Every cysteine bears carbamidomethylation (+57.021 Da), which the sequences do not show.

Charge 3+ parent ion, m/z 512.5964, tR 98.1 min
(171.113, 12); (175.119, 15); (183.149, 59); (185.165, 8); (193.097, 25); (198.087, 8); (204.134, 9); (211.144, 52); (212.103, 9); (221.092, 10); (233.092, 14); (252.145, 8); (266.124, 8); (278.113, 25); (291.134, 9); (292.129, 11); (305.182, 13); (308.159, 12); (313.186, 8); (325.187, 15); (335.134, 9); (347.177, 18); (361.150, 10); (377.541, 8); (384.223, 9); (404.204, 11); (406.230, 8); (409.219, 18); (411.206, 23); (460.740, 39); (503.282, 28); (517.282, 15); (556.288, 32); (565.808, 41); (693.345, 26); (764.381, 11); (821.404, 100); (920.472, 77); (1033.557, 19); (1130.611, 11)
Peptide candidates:
- AGYNPLVGAHFFSR	0.99
Mods: none
Molecular formula: C72H102N20O18
Calculated mass: 1534.7681 Da
Mass error: -0.5 ppm
Explained intensity: 79%
Bonds covered: 10 of 13
Protein match: Peptidase, M48 family (SPO0939, Q5LUW3)
Position in protein: 192-205
Stretches of unproven order: A1-Y3, F12-S13
Peak identities: y1 175.119, internal PL-CO 183.149, internal GY-CO 193.097, internal PL 211.144, internal NP 212.103, internal GY 221.092, internal GAH 266.124, internal YN 278.113, b3 292.129, internal NPL 325.187, internal GYN 335.134, y5(2+) 347.177, y3 409.219, y7(2+) 411.206, y8(2+) 460.740, y9(2+) 517.282, y4 556.288, y10(2+) 565.808, y5 693.345, y6 764.381, y7 821.404, y8 920.472, y9 1033.557, y10 1130.611

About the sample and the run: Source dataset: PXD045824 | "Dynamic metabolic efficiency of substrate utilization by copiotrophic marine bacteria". The study covers Alteromonas macleodii and Ruegeria pomeroyi DSS-3. The sample: strain: DSS-3; material: cells; medium: acetate. Protein cleavage by trypsin. The mass spectrometer used for acquisition was Orbitrap Fusion.